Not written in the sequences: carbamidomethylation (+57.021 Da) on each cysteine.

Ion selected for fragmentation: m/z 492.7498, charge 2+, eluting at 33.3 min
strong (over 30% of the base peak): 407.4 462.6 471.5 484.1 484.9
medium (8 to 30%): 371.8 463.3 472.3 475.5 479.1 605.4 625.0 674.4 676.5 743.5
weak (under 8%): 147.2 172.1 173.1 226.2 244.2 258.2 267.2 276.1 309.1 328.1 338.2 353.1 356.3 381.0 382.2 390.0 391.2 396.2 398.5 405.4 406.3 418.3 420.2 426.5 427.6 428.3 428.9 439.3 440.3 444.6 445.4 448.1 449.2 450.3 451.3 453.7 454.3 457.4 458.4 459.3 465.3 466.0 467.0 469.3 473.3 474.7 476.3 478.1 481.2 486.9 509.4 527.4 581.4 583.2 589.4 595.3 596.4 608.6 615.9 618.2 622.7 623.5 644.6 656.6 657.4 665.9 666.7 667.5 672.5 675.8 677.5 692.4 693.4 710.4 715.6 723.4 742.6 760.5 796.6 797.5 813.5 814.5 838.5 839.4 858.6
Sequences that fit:
1) [Carbamyl]-QHSMPTLK - 0.85
Elemental formula: C41H69N13O13S
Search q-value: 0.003
Protein match: Uncharacterized protein YtkA (ytkA, P40768)
Neutral mass: 983.485 Da
Order not fixed by the main ion series: P5-L7
Assigned peaks: 309.1 -> b2, 407.4 -> y7²⁺, 440.3 -> y4-H2O, 458.4 -> y4, 484.1 -> precursor-H2O²⁺, 527.4 -> b4, 589.4 -> y5, 676.5 -> y6, 677.5 -> y6 13C, 813.5 -> y7, 814.5 -> y7 13C, 838.5 -> b7

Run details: Source species: Bacillus subtilis subsp. subtilis str. 168. Experimental condition: strain: 168 trp+; material: cells; extract: Lys-C digest; method: LTQ Orbitrap Elite, CID. The technique used to fragment the peptides was CID. Fragments were measured at unit resolution, so match them within 0.5 m/z.